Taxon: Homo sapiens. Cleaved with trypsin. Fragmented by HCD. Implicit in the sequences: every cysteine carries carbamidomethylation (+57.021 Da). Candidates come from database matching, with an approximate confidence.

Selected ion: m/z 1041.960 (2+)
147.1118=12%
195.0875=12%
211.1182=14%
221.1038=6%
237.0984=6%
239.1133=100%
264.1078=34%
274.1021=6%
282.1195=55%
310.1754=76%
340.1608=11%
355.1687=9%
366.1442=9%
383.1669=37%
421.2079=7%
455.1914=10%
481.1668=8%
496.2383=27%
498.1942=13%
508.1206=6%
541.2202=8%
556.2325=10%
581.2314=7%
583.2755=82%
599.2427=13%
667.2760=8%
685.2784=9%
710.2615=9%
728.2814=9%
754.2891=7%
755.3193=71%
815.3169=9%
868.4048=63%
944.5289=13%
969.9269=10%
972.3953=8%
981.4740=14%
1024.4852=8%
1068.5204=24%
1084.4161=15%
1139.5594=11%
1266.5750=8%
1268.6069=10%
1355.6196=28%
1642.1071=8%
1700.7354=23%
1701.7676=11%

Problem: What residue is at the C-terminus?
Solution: K (lysine).

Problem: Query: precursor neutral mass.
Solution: 2081.905 Da, obtained as 2 × (m/z − 1.00728).

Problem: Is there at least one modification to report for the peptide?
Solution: Yes, report carbamylation on the N-terminus.

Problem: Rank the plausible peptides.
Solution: [+43.0058]-THTDTESEASILGDSGEYK (0.99)

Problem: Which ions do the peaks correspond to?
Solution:
* 147.1118 = y1
* 211.1182 = int(HT-CO)
* 221.1038 = int(HT-H2O)
* 239.1133 = int(HT)
* 264.1078 = b2-H2O
* 274.1021 = int(SGE)
* 282.1195 = b2
* 310.1754 = y2
* 355.1687 = a3
* 383.1669 = b3
* 421.2079 = y3-H2O
* 455.1914 = int(HTDT)
* 496.2383 = y4
* 498.1942 = b4
* 581.2314 = b5-H2O
* 583.2755 = y5
* 599.2427 = b5
* 710.2615 = b6-H2O
* 728.2814 = b6
* 755.3193 = y7
* 815.3169 = b7
* 868.4048 = y8
* 969.9269 = y18(2+)
* 981.4740 = y9
* 1068.5204 = y10
* 1084.4161 = b10-H2O
* 1139.5594 = y11
* 1268.6069 = y12
* 1355.6196 = y13
* 1700.7354 = y16

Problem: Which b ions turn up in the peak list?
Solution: b2, b3, b4, b5, b6 and b7.

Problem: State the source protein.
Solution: Peptidyl-tRNA hydrolase 2, mitochondrial (PTRH2, Q9Y3E5), residues 48 to 66.

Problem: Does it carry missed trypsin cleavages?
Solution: None.